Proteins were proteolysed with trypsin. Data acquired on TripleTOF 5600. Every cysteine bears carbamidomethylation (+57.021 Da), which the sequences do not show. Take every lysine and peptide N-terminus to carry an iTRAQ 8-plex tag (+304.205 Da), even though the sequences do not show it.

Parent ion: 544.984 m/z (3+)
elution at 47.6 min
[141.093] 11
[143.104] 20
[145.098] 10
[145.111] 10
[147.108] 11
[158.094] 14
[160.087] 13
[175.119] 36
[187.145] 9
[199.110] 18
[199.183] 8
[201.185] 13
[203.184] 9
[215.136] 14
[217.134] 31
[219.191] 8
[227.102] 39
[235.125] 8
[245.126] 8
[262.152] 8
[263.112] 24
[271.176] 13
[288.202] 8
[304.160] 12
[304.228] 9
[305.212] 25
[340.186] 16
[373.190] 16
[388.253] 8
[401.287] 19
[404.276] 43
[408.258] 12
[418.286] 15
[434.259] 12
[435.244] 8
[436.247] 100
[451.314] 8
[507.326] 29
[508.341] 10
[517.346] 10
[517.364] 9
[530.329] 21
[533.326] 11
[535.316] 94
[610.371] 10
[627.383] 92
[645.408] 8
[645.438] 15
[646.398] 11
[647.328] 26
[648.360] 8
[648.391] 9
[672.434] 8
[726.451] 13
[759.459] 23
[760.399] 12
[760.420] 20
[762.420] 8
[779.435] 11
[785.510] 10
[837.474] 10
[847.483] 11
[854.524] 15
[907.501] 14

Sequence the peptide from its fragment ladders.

Precursor record: m/z 544.984 | charge 3+ | neutral mass 1631.930 Da.

Start at 19.018 (water plus a proton) and follow the y series from the C-terminus:
y1 175.119: +156.101 = R
y2 288.202: +113.083 = L/I
y3 401.287: +113.085 = L/I
y4 530.329: +129.042 = E
y5 627.383: +97.054 = P
y6 726.451: +99.068 = V
Step from the final y ion to the whole peptide (MH+): 906.49 = an unassigned stretch

b series read N-terminus first; origin at a proton (1.007):
b2 535.316: +534.309 = a mass that would fit E + T, or M + V, after taking off the terminal +304.21
b4 779.435: +244.119 = a mass that would fit F + P, or L/I + M
b5 907.501: +128.066 = Q

So far the sequence reads [gap 534.309][gap 244.119]QVPELLR, with masses in place of the unread parts. Mass does not tell L from I, so L stands for either.

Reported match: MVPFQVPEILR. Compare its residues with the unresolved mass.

534.309: [+304.2054]-MV, 534.314 by calculation
244.119: PF, 244.121 by calculation
Peptide mass: 1631.938 Da (calculated).

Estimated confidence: confident
Interpreted peaks: y(1)+ = 175.119 | y(2)+ = 288.202 | y(3)+ = 401.287 | y(4)+ = 530.329 | y(5)+ = 627.383 | y(6)+ = 726.451 | b(2)+ = 535.316 | b(4)+ = 779.435 | b(5)+ = 907.501 | y(1)-NH3+ = 158.094 | y(2)-NH3+ = 271.176 | y(7)-NH3+ = 837.474 | a(1)+ = 408.258 | a(2)+ = 507.326 | int(PE-CO) = 199.110 | int(PE) = 227.102 | int(PEI) = 340.186 | intact tag = 305.212